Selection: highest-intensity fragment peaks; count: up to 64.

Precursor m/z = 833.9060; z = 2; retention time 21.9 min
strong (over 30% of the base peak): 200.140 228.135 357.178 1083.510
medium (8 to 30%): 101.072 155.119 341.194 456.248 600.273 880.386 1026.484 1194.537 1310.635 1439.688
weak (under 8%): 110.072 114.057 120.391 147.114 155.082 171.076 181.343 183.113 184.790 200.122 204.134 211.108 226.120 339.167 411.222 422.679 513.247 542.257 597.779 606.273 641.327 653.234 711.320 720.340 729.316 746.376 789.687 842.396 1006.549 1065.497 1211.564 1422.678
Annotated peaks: {"147.114": "y1 +K", "204.134": "y2 +G", "341.194": "y3 +H", "513.247": "y5 +GD", "600.273": "y6 +S", "729.316": "y7 +E", "842.396": "y8 +L", "1026.484": "y10 +PS", "1083.510": "y11 +G", "542.257": "y11^2", "1211.564": "y12 +Q", "1310.635": "y13 +V", "1439.688": "y14 +E", "720.340": "y14^2", "228.135": "b2 +(cam)-AV", "357.178": "b3 +E", "456.248": "b4 +V", "641.327": "b6 +QG", "1065.497": "y11-H2O", "1194.537": "y12-NH3", "597.779": "y12-NH3^2", "339.167": "b3-H2O", "101.072": "a1", "200.140": "a2", "155.082": "internal GP", "110.072": "H immonium"}
Call: (cam)-AVEVQGPSLESGDHGK (moderate)

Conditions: Biological source: Homo sapiens. Sample conditions: material: brain tumor tissue; clinical group: meningioma. Protease: trypsin. The spectra come from Q Exactive, and fragmentation was by HCD.